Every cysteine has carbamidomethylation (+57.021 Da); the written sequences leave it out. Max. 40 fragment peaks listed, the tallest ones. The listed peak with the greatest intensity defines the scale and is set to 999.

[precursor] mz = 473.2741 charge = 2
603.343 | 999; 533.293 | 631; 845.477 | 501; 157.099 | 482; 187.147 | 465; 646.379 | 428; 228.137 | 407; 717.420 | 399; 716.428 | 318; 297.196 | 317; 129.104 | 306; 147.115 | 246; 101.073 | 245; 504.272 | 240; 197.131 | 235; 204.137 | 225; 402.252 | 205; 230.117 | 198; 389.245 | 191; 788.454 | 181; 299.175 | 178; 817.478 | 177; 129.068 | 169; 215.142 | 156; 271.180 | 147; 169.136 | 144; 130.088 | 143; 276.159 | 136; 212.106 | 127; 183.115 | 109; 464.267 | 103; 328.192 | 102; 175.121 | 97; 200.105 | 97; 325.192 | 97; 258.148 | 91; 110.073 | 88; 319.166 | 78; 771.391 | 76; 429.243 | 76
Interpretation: GATIVDLEK
Confidence in the match: near certain, 99%
Modifications: none
Theoretical neutral mass: 944.5179 Da
Precursor error: +16.7 ppm
Matched intensity: 41%
Backbone bonds with an ion: 7 of 8
Order not fixed by the main ion series: G1-A2
Ion assignments: a2 at 101.073 | b2 at 129.068 | y1-H2O at 129.104 | y1-NH3 at 130.088 | y1 at 147.115 | b3-H2O at 212.106 | b3 at 230.117 | y2-H2O at 258.148 | y2 at 276.159 | b4-H2O at 325.192 | internal IVD at 328.192 | y3 at 389.245 | internal TIVD at 429.243 | parent-H2O++ at 464.267 | y4 at 504.272 | y5 at 603.343 | y6 at 716.428 | y7 at 817.478

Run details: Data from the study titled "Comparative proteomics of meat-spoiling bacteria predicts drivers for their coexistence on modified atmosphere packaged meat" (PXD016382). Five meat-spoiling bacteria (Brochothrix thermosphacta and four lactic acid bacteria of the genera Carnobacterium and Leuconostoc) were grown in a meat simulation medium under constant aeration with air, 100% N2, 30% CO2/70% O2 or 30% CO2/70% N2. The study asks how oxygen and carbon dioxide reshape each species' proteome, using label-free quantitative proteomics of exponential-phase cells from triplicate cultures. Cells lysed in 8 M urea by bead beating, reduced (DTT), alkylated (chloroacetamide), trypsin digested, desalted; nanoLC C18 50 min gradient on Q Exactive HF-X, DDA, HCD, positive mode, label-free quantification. Sample details: material: bacterial cells; medium: meat simulation medium; time: exponential growth phase. The digestion used trypsin. The mass spectrometer used was Q Exactive HF-X, with HCD as the fragmentation method.